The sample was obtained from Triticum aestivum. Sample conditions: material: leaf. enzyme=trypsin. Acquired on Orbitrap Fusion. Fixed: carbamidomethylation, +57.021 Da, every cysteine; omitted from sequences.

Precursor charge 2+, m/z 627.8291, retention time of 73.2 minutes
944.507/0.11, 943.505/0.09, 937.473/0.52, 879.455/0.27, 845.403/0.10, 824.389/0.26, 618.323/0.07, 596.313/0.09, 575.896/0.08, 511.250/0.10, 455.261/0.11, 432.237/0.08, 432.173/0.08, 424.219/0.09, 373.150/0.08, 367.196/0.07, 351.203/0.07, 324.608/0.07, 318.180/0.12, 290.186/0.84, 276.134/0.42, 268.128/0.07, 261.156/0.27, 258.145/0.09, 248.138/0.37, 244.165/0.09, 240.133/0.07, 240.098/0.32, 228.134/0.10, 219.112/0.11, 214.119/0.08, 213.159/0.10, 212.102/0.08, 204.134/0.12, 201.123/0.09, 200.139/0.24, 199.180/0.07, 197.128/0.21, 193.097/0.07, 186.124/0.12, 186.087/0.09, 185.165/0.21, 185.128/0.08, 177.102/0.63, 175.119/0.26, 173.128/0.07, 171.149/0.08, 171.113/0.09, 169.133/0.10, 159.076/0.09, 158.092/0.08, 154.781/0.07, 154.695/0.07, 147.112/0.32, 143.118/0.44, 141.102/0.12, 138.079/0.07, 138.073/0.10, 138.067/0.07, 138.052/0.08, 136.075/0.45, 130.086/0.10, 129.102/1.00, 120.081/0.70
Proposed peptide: GFLLGQQSYGGK
Conf.: near certain, 99%
Mods: none | Molecular formula: C57H87N15O17 | Calculated mass: 1253.6404 Da | Mass error: +2.6 ppm | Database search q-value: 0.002 | Precursor neutral mass: 1253.644 Da | Peptide ends: one end was not made by the enzyme | Residues the ladder does not order: G1-L3, G5-Q7
Peak identities: y1 (147.11); y2 (204.13); y3 (261.16); y4 (424.22); y5 (511.25); y8 (824.39); y9 (937.47); b3 (318.18); y1-H2O (129.10); y1-NH3 (130.09); y2-H2O (186.12); a2 (177.10); a3 (290.19); F immonium (120.08); Y immonium (136.08)